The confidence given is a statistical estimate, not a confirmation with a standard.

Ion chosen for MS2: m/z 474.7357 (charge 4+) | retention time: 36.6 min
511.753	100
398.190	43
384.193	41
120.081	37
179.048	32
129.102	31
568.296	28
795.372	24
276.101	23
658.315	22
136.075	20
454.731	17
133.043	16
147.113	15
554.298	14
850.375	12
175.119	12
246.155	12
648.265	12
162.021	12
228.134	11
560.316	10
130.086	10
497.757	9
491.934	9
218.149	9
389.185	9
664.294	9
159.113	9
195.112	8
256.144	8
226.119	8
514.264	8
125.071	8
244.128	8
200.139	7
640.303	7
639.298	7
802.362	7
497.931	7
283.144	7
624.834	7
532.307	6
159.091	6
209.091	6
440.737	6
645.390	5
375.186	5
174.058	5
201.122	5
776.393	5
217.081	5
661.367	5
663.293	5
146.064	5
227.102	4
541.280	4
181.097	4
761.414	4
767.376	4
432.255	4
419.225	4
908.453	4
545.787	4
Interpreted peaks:
179.05: y1
276.10: y2
648.27: y5
514.26: b4
658.32: b6
795.37: b7
398.19: b7++
908.45: b8
454.73: b8++
511.75: b9++
568.30: b10++
624.83: b11++
497.93: b13+++
640.30: b6-H2O
389.19: b7-H2O++
767.38: a7
200.14: int(IN-CO)
209.09: int(EP-H2O)
227.10: int(EP)
228.13: int(IN)
244.13: int(KD)
133.04: imm. C(cam)
Plausible peptides:
#1 IREDGSHINIIKDEPC(cam) 99%
Matched intensity: 49%; Source protein: Serine protease inhibitor Kazal-type 2 (Spink2, Q8BMY7); Position in protein: 71-86; Taxon: Mus musculus; Measured neutral mass: 1894.914 Da; Order not shown by the fragments: I1-D4, G5-S6, K12-D13

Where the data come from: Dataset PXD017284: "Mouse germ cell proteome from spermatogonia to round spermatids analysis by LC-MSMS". This sample is of Mus musculus origin. Sample conditions: material: male germ cells; time: round spermatids; fraction: fraction 1. Protein digestion was performed with trypsin. For these measurements the instrument was Q Exactive HF and fragmentation was done by HCD.